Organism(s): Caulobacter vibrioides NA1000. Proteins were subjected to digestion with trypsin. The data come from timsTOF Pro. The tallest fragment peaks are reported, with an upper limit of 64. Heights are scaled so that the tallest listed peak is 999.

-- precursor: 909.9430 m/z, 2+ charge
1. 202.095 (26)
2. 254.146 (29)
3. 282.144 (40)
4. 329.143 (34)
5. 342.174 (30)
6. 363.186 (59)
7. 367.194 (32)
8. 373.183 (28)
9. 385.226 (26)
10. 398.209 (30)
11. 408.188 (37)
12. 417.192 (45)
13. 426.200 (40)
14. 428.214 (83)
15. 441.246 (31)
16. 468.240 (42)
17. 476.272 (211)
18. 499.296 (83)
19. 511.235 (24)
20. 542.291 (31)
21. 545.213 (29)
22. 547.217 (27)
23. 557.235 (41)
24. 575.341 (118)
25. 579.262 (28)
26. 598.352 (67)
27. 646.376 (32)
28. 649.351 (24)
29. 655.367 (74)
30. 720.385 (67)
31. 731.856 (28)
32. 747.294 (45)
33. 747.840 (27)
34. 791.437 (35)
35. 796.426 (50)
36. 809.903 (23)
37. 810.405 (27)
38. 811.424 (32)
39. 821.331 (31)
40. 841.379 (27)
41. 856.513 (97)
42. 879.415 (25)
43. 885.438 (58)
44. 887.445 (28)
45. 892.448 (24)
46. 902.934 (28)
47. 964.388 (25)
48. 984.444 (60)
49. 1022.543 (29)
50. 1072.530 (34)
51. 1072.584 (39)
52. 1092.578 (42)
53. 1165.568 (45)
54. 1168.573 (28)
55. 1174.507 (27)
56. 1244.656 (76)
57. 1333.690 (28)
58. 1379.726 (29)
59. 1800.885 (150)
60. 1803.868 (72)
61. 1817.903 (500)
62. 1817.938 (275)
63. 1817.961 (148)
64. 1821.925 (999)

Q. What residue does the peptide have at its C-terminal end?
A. Lysine, K.

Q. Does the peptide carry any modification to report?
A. None.

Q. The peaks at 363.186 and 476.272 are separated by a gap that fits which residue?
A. The gap is 113.086, which matches leucine or isoleucine (L/I), residue mass 113.084.

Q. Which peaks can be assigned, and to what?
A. 282.144: b3-H2O, 363.186: y3, 426.200: b5-H2O, 476.272: y4, 557.235: b6-H2O, 575.341: y5, 646.376: y6, 731.856: y14²⁺, 747.294: b8, 809.903: y16²⁺, 810.405: y16²⁺ iso1, 856.513: y8, 1072.584: y10

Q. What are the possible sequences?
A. EAVGSMGDDTPLAVLSEK
Estimated confidence: high, 99%
Other contenders: none

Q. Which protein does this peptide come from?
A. Glutamate synthase [NADPH] large chain (gltB, A0A0H3CDU5), residues 498 to 515.

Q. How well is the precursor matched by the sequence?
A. The theoretical m/z is 909.9431, which gives an error of -0.1 ppm.

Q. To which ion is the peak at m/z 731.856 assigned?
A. That peak, m/z 731.856, is y14²⁺: the last 14 residues (SMGDDTPLAVLSEK), charge 2+.

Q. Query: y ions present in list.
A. y3, y4, y5, y6, y8, y10, y14 and y16.